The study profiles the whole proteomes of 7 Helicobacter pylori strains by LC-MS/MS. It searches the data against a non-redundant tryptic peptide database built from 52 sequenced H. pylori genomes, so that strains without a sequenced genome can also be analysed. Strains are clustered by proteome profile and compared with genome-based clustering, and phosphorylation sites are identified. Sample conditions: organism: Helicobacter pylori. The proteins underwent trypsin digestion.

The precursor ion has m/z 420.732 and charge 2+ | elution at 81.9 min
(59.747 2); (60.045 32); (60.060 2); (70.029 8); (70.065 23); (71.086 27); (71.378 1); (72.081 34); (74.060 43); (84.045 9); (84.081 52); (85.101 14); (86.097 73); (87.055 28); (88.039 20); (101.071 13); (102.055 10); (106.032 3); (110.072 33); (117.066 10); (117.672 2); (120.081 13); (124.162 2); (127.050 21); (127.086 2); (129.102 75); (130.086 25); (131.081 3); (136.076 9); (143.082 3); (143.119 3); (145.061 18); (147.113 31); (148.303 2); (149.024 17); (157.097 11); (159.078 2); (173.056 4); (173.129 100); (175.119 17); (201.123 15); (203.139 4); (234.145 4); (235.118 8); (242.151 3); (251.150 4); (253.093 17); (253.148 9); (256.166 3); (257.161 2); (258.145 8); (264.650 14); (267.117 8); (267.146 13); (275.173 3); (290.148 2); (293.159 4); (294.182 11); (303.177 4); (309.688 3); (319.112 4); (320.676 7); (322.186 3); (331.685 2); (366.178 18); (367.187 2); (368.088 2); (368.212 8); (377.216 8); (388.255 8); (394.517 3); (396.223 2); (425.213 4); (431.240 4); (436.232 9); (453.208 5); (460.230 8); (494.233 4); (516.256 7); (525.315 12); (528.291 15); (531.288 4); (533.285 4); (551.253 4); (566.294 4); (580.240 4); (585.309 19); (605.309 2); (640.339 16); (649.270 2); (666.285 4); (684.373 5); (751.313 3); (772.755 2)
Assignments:
147.11: y1
275.17: y2
388.26: y3
525.32: y4
640.34: y5
320.68: y5²⁺
377.22: y6²⁺
201.12: b2
453.21: b4
566.29: b5
129.10: y1-H2O
130.09: y1-NH3
257.16: y2-H2O
258.15: y2-NH3
368.21: y6-H2O²⁺
60.05: a1
173.13: a2
425.21: a4
366.18: internal-LDH
494.23: internal-DHLQ
84.05: immonium Q-NH3
84.08: immonium K-NH3
86.10: immonium L/I
88.04: immonium D
101.07: immonium Q
110.07: immonium H
Candidate: SLDHLQK 99%
Intensity explained: 51%; Bond coverage: 6 of 6; Precursor neutral mass: 839.449 Da